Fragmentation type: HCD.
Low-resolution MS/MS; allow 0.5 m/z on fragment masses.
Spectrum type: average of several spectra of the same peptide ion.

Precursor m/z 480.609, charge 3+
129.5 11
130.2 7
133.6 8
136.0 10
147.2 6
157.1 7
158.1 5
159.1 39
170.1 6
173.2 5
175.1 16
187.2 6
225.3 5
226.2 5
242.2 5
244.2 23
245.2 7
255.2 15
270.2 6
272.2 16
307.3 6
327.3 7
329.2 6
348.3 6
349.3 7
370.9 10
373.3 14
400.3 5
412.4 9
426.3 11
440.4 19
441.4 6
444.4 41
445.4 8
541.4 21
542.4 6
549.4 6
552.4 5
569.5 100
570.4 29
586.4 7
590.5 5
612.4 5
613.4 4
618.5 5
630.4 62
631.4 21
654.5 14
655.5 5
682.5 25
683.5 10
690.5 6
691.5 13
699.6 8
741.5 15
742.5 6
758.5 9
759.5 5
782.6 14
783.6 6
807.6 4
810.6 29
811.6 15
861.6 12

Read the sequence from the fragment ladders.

The 3+ precursor ion, m/z 480.609, has neutral mass 1438.805 Da.

The y series is read from the C-terminus and starts from water plus a proton (19.018):
y1 175.1: +156.1 = R
y2 272.2: +97.1 = P
y3 373.3: +101.1 = T
y4 444.4: +71.1 = A
y5 630.4: +186.0 = W
y6 758.5: +128.1 = K/Q
MH+ - last y ion: 681.3 = an unread stretch

b ions in order from the N-terminus, measured from a proton (1.007):
b2 270.2: +269.2 = a mass that would fit L/I + R
b3 327.3: +57.1 = G
b4 440.4: +113.1 = L/I
b5 569.5: +129.1 = E
b6 682.5: +113.0 = L/I
b7 810.6: +128.1 = K/Q

So far the sequence reads [269.2]GLEL(K/Q)WATPR, with masses in place of the unread parts. Mass does not tell L from I, so L stands for either.

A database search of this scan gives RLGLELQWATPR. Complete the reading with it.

269.2 Da is RL, whose residues add up to 269.185.
The whole peptide comes to 1438.804 Da, against 1438.805 measured.

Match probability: 0.99
Fragment ions: b2++ = 136.0, W immonium = 159.1, y1+ = 175.1, y3++ = 187.2, a2+ = 242.2, y2-NH3+ = 255.2, b2+ = 270.2, y2+ = 272.2, b3+ = 327.3, y6-H2O++ = 370.9, y3+ = 373.3, a4+ = 412.4, y4-H2O+ = 426.3, b4+ = 440.4, b4+ isotope = 441.4, y4+ = 444.4, y4+ isotope = 445.4, a5+ = 541.4, b5-NH3+ = 552.4, b5+ = 569.5, b5+ isotope = 570.4, y5-H2O+ = 612.4, y5+ = 630.4, y5+ isotope = 631.4, b6+ = 682.5, b6+ isotope = 683.5, y6-NH3+ = 741.5, y6-NH3+ isotope = 742.5, y6+ = 758.5, y6+ isotope = 759.5, b7+ = 810.6, b7+ isotope = 811.6